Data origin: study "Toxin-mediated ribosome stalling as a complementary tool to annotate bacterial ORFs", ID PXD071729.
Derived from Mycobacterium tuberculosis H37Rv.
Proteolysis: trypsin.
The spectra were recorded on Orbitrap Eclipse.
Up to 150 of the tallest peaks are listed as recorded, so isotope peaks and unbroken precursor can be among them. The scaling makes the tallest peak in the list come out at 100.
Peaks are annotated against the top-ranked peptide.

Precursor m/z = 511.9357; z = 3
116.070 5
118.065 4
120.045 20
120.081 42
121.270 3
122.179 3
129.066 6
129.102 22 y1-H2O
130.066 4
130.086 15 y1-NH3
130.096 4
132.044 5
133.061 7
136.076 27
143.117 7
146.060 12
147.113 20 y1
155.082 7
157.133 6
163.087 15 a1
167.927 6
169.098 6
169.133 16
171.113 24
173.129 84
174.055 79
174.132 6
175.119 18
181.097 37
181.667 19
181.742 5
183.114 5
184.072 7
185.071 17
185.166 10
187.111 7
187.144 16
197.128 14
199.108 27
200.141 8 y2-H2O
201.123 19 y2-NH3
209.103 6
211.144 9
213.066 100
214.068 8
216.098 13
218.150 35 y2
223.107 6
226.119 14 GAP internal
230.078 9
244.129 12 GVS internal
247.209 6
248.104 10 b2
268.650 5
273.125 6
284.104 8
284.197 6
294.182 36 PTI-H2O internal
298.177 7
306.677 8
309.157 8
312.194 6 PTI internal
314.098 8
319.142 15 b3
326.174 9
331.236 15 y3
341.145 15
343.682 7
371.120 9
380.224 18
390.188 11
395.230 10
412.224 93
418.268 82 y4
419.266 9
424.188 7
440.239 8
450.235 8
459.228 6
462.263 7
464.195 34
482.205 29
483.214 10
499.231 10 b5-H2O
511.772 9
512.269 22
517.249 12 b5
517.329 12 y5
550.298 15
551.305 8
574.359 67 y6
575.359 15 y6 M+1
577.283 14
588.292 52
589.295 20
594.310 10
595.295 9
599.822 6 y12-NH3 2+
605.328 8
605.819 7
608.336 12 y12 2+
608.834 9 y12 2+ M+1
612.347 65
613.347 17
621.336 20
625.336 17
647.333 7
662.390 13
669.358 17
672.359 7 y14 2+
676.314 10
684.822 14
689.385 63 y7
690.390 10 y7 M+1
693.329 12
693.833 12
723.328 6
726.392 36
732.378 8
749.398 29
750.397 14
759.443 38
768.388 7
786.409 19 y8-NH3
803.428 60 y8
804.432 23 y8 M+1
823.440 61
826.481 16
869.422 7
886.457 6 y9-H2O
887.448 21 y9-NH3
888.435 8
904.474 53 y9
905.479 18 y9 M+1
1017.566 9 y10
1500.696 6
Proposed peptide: W[+3.9949]GAPTITNDGVSIAK
Certainty: very likely
Modifications: oxidation to kynurenine on W1
Chemical formula: C67H108N18O23
Calculated mass: 1532.7835 Da
Precursor error: +1.2 ppm
Intensity explained: 31%
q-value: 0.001
Protein: Chaperonin GroEL 2 (groEL2, P9WPE7)
Measured neutral mass: 1532.785 Da
Order not fixed by the main ion series: P4-T5